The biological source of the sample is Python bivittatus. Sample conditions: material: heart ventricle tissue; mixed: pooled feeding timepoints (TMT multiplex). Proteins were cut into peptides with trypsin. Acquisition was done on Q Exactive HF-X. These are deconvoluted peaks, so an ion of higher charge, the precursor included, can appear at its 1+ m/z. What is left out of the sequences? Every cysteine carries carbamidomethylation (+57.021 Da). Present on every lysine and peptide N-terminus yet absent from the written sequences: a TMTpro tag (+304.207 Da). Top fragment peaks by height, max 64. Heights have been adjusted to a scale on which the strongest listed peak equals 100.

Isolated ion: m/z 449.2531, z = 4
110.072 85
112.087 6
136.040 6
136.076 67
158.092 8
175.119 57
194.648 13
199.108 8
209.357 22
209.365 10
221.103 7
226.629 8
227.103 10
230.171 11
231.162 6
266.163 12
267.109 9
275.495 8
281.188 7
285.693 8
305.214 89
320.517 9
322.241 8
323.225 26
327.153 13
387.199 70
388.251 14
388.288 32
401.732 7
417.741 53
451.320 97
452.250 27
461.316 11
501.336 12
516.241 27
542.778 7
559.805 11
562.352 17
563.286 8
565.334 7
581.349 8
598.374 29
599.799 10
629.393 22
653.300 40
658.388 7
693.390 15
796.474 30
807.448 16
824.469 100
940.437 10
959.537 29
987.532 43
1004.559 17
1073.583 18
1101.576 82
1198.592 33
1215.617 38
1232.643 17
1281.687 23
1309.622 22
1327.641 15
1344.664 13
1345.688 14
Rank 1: RHPEYNNQK (very high, 99%)
Modified residues: only the fixed ones; Precursor error: +0.2 ppm; Intensity explained: 54%; Cleavages seen: 7 of 8; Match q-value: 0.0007; From protein: Complement factor B-like (LOC103064663, A0A9F2WJ19); Position in protein: 78-86; Measured neutral mass: 1792.983 Da; Order taken from the database: P3-E4
Assigned peaks:
* 110.072 = H immonium
* 112.087 = R-NH3 immonium
* 136.076 = Y immonium
* 199.108 = internal PE-CO
* 227.103 = internal PE
* 231.162 = b1++
* 275.495 = b4+++
* 305.214 = tag ion
* 451.320 = y1
* 461.316 = b1
* 542.778 = b6-NH3++
* 562.352 = y2-NH3
* 581.349 = b2-NH3
* 598.374 = b2
* 599.799 = b7-NH3++
* 796.474 = a4
* 807.448 = b4-NH3
* 824.469 = b4
* 959.537 = a5
* 987.532 = b5
* 1073.583 = a6
* 1101.576 = b6
* 1198.592 = b7-NH3
* 1215.617 = b7